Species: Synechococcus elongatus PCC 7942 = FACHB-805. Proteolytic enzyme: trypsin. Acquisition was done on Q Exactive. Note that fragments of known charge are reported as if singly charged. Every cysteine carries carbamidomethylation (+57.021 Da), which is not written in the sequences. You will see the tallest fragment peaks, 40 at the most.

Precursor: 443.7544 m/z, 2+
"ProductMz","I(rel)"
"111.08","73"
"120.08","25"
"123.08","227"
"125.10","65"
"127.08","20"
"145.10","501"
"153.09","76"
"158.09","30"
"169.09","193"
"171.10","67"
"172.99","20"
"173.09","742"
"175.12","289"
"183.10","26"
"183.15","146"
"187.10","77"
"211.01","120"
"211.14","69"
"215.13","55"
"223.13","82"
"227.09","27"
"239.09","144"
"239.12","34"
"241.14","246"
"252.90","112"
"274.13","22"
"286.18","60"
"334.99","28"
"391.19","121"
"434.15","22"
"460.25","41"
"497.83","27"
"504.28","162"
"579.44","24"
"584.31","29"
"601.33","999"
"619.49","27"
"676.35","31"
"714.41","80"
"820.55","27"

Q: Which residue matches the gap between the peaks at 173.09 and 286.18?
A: The two peaks differ by 113.09; this matches leucine or isoleucine (L/I), residue mass 113.08.

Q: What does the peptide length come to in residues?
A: Number of residues: 8.

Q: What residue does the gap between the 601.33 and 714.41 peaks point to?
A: The two peaks differ by 113.08; this matches leucine or isoleucine (L/I), residue mass 113.08.

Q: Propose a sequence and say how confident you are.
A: TALPLTDR (99%)

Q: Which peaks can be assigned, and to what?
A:
  145.10 a2+
  158.09 y1-NH3+
  173.09 b2+
  175.12 y1+
  183.15 int(LP-CO)
  211.14 int(LP)
  286.18 b3+
  391.19 y3+
  504.28 y4+
  601.33 y5+
  714.41 y6+

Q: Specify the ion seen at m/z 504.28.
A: m/z 504.28 is due to y4+, that is, the last 4 residues (LTDR), charge 1+.

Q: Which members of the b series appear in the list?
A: b2 and b3.